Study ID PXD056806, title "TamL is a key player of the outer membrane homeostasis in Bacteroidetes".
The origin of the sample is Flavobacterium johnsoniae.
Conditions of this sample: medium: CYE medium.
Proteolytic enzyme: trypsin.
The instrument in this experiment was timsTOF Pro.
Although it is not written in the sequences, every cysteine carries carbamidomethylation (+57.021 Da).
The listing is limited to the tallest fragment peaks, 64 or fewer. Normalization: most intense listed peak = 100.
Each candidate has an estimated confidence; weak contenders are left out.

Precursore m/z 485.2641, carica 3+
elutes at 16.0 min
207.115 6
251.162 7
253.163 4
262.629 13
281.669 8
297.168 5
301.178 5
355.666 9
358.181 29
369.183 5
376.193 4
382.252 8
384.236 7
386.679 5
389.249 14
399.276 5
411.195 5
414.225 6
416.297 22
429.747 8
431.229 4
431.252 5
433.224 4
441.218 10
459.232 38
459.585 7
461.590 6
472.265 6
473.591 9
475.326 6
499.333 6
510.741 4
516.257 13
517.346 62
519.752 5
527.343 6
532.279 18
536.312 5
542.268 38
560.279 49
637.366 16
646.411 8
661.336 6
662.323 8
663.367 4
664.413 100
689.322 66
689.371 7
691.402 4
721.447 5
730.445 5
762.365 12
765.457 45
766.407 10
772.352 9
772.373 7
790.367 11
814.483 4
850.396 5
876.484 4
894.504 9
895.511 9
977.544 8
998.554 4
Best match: RGSGTTETFTIRK - confident, 99%
Modifications: none
Monoisotopic mass: 1452.7685 Da
Precursor mass error: +1.4 ppm
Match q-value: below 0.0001
Measured neutral mass: 1452.770 Da
Peaks accounted for: 358.181 b4; 386.679 b8-H2O^2+; 399.276 y3-NH3; 414.225 y11^3+; 416.297 y3; 441.218 b5-H2O; 459.232 b5; 499.333 y4-H2O; 510.741 b10-H2O^2+; 517.346 y4; 532.279 a6; 542.268 b6-H2O; 560.279 b6; 646.411 y5-H2O; 664.413 y5; 689.322 b7; 765.457 y6; 772.352 b8-H2O; 790.367 b8; 876.484 y7-H2O; 894.504 y7; 895.511 y7 M+1; 977.544 y8-H2O